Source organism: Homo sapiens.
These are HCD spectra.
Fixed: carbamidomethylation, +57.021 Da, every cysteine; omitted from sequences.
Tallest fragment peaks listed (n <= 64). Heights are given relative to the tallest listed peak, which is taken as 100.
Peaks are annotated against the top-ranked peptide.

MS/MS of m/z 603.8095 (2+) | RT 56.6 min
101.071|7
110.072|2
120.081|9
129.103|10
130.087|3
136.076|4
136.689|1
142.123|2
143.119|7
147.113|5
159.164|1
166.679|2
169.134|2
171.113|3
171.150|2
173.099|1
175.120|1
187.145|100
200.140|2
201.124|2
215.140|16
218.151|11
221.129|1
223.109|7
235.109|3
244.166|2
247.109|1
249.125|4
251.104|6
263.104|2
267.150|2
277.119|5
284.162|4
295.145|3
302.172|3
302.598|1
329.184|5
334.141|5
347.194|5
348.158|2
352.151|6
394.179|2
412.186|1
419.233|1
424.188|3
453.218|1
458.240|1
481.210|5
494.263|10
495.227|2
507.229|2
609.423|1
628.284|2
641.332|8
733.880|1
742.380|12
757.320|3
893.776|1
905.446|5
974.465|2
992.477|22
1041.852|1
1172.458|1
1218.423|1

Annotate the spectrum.
imm. F = 120.08, y1-H2O+ = 129.10, y1-NH3+ = 130.09, imm. Y = 136.08, y1+ = 147.11, a2+ = 187.15, y2-H2O+ = 200.14, y2-NH3+ = 201.12, b2+ = 215.14, y2+ = 218.15, int. TF-CO = 221.13, int. SY-CO = 223.11, int. TF = 249.13, int. SY = 251.10, int. FF-CO = 267.15, int. FE = 277.12, b3-H2O+ = 284.16, int. FF = 295.15, b3+ = 302.17, y3-H2O+ = 329.18, int. SYT-H2O = 334.14, y3+ = 347.19, int. FEA = 348.16, int. SYT = 352.15, int. YTF-H2O = 394.18, int. YTF = 412.19, int. FFE = 424.19, y4+ = 494.26, int. FFEA = 495.23, y5+ = 641.33, y6+ = 742.38, y7+ = 905.45, y8-H2O+ = 974.47, y8+ = 992.48

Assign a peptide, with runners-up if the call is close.
TLSYTFFEAK
Estimated probability: 0.99

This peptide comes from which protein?
Cytochrome c oxidase assembly protein COX11, mitochondrial (COX11, Q9Y6N1), residues 256 to 265.

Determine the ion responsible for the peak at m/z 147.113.
m/z 147.113 = y1+; the last residue (K), charge 1+.

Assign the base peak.
That peak, m/z 187.145, is a2+: the first 2 residues (TL), charge 1+, minus CO.

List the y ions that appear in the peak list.
y1, y2, y3, y4, y5, y6, y7 and y8.